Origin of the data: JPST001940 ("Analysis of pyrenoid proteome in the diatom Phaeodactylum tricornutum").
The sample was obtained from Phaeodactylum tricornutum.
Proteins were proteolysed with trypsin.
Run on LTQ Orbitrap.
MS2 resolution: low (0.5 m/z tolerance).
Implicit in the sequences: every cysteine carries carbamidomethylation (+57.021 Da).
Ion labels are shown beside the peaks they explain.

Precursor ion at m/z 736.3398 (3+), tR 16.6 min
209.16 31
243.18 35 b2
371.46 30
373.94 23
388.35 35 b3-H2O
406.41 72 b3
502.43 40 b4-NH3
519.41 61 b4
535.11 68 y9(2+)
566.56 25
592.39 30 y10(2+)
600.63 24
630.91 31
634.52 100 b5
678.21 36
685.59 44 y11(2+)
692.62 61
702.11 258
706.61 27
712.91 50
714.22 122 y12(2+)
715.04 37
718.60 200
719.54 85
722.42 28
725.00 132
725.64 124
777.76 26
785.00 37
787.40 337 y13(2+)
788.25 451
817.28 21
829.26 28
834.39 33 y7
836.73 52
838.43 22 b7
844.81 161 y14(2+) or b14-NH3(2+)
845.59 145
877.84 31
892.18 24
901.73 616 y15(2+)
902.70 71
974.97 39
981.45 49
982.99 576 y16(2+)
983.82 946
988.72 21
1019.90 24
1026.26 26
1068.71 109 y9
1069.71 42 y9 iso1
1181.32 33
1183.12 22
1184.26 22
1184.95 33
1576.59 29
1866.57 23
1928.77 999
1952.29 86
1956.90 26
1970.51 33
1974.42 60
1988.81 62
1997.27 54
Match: NKYIDFGWDSFSDEEKAR
P(correct): 99%
Modifications: none; Error: +0.4 ppm; Species: Phaeodactylum tricornutum; Observed mass: 2205.998 Da